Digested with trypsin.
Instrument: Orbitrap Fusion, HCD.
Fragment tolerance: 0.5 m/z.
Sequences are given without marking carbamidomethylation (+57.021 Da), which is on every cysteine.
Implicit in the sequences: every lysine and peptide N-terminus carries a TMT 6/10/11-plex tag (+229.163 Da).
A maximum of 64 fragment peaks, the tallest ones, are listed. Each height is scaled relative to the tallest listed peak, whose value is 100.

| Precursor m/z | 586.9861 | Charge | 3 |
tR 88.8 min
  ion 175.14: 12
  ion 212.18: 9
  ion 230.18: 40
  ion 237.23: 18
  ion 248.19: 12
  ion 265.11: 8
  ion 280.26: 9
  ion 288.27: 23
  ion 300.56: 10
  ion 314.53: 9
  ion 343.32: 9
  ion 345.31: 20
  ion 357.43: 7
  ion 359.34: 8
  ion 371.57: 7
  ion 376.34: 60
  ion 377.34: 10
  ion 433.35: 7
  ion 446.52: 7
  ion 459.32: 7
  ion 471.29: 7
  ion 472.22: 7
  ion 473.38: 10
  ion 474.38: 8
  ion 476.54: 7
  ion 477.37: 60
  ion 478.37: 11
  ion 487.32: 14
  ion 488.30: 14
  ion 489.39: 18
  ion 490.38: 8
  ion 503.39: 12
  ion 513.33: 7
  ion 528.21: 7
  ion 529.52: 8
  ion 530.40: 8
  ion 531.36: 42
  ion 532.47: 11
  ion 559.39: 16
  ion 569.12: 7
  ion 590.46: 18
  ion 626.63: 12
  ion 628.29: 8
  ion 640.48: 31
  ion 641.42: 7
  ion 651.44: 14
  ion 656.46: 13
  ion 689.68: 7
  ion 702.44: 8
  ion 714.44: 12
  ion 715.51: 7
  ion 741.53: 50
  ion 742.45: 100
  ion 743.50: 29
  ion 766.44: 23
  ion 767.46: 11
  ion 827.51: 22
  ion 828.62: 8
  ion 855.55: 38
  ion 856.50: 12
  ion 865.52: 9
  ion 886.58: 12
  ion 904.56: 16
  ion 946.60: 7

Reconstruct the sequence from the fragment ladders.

The neutral mass of the precursor (m/z 586.9861, 3+) is 1757.936 Da.

y-ion ladder, read starting at the C-terminus, from H2O plus a proton (19.018):
y1 376.34: +357.32 = K(+229.16)
y2 477.37: +101.03 = T
y3 640.48: +163.11 = Y
y4 741.53: +101.05 = T
y5 904.56: +163.03 = Y
Step from the last y ion to MH+: 854.38 = unidentified residues

The b-ion series, read from the N-terminus, with a start of 1.007 (one proton):
b1 345.31: +344.30 = D with the terminal +229.16
b2 531.36: +186.05 = W
b3 628.29: +96.93 = P
b4 742.45: +114.16 = N
b5 855.55: +113.10 = L/I

Peptide: DWPNIYTYTK | calculated mass: 1757.939 Da. These steps cannot tell L from I.

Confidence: very high
Identified fragments:
376.34: y1
477.37: y2
640.48: y3
741.53: y4
904.56: y5
345.31: b1
531.36: b2
628.29: b3
742.45: b4
855.55: b5
359.34: y1-NH3
459.32: y2-H2O
886.58: y5-H2O
513.33: b2-H2O
503.39: a2
714.44: a4
377.34: y1+i
478.37: y2+i
532.47: b2+i
641.42: y3+i
743.50: b4+i
856.50: b5+i